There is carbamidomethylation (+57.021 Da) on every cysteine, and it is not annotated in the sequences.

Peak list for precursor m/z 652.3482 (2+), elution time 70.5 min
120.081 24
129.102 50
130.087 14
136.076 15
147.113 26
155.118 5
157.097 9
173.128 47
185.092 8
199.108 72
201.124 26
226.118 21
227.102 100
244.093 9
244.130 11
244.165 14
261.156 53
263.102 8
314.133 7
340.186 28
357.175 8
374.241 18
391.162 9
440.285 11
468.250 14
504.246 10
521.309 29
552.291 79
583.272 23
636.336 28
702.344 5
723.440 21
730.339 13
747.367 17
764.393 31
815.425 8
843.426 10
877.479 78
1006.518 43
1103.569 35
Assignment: LSPELQDFLNK - confident
PTMs: none | Formula: C59H94N14O19 | Bonds covered: 9 of 10 | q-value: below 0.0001 | Taxon: Dreissena polymorpha
Assignments: 120.08 immonium F | 129.10 y1-H2O | 130.09 y1-NH3 | 147.11 y1 | 157.10 int SP-CO | 173.13 a2 | 185.09 int SP | 199.11 int PE-CO | 201.12 b2 | 227.10 int PE | 244.09 int QD | 244.13 y2-NH3 | 261.16 y2 | 263.10 int DF | 314.13 int SPE | 340.19 int PEL | 357.18 int LQD | 374.24 y3 | 391.16 int QDF | 504.25 int LQDF | 521.31 y4 | 552.29 y9++ | 583.27 int PELQD | 636.34 y5 | 730.34 int PELQDF | 747.37 y6-NH3 | 764.39 y6 | 877.48 y7 | 1006.52 y8 | 1103.57 y9

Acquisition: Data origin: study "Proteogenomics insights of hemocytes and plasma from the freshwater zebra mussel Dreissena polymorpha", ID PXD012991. The sample derives from Dreissena polymorpha. Proteolysis was carried out with trypsin. Instrument for these spectra: Q Exactive.